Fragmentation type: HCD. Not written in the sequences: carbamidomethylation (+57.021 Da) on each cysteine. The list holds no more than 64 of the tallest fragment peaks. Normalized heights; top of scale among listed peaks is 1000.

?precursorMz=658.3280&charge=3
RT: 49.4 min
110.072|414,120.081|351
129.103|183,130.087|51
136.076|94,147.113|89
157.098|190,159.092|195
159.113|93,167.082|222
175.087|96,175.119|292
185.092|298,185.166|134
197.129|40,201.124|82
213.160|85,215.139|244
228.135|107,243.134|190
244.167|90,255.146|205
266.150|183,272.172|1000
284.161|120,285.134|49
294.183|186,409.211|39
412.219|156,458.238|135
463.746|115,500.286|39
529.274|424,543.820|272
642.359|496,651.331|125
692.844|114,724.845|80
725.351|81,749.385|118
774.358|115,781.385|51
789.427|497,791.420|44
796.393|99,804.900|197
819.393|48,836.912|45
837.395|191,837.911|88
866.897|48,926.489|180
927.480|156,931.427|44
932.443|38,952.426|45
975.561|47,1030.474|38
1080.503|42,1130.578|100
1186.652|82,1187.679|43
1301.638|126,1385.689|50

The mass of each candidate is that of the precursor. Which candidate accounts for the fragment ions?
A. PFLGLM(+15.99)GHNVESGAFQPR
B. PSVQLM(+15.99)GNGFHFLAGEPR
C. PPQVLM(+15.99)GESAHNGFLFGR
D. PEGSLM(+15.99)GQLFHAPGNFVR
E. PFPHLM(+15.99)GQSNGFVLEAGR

Select B (PSVQLM(+15.99)GNGFHFLAGEPR). Matched fragment ions of the b and y series: 2 for A, 15 for B, 1 for C, 1 for D and 2 for E.

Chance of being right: 0.99
Explained peaks: 175.119 -> y1, 272.172 -> y2, 458.238 -> y4, 529.274 -> y5, 642.359 -> y6, 789.427 -> y7, 926.489 -> y8, 463.746 -> y8^2, 1130.578 -> y10, 1301.638 -> y12, 724.845 -> y13^2, 781.385 -> y14^2, 185.092 -> b2, 284.161 -> b3, 412.219 -> b4, 255.146 -> y2-NH3, 692.844 -> y13-CH4SO^2, 749.385 -> y14-CH4SO^2, 167.082 -> b2-H2O, 266.150 -> b3-H2O, 1030.474 -> b10-NH3, 157.098 -> a2, 228.135 -> int(VQ), 285.134 -> int(FH), 110.072 -> Imm-H, 120.081 -> Imm-F, 725.351 -> y13^2+i